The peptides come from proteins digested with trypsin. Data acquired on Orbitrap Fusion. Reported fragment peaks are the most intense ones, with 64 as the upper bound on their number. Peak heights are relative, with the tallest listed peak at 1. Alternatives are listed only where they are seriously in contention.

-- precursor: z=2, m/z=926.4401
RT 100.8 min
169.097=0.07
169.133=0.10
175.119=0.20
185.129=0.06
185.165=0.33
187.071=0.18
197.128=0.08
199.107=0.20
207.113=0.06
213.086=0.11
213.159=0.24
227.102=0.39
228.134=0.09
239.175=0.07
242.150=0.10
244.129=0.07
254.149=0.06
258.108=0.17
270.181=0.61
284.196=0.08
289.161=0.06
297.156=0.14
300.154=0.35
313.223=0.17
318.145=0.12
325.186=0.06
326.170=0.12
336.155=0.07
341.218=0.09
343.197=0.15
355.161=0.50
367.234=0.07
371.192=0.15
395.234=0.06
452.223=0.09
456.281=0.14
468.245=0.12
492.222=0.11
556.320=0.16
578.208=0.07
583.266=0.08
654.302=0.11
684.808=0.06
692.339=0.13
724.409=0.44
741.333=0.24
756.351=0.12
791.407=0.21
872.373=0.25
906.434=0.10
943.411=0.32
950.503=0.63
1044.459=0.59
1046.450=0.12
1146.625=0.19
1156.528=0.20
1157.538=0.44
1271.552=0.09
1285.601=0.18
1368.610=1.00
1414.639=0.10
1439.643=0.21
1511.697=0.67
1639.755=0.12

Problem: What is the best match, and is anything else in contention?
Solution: EGLLAPDSYDVTVGMER
Probability: 99%

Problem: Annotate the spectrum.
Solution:
ion	m/z
y12	1368.61
b3	300.15
y13	1439.64
y7	791.41
y10	1156.53
y1	175.12
b2	187.07
y6	692.34
y4	492.22
y8	906.43
y11	1271.55
internal GLL	284.20
internal PDSYD	578.21
y12^2	684.81
Likely also present: SFTVQSAGSPAQLIDQPVPEPAPGQVR, 3+, precursor 926.15. Ions: b3 336.16, y5 556.32, y7 724.41, y9 950.50, y11 1146.63